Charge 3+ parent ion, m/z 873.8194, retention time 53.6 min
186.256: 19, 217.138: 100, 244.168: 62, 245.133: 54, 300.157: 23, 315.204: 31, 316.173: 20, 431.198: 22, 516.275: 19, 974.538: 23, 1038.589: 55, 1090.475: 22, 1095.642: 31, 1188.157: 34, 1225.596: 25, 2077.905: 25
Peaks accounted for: 244.17 y2+, 315.20 y3+, 1038.59 y21++, 1188.16 y24++, 245.13 b2+, 316.17 b3+, 431.20 b4+, 217.14 a2+, 300.16 int LAD
Hits:
  MLADLGAIVDEAHGFGTPVLALIAPK: 0.90
Modified residues: none
Molecular formula: C120H195N29O34S
Theoretical neutral mass: 2618.4142 Da
Precursor mass error: +8.5 ppm
Share of listed intensity explained: 71%
Cleavages seen: 6 of 25
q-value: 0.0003
Source protein: Fructose-bisphosphate aldolase (C3Y92_17365, A0A4P6HP83)
Position in protein: 122-147
Observed mass: 2618.436 Da

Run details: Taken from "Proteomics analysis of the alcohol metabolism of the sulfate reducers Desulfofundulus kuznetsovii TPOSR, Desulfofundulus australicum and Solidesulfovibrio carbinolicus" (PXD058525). Experimental condition: material: cells; genotype: wild type; treatment: electron donor: methanol; dose: 20 mM; medium: sulfate basal medium with cobalt and vitamin B12; time: mid-exponential phase. Cleavage enzyme: trypsin. Measured on Orbitrap Exploris 480 (HCD).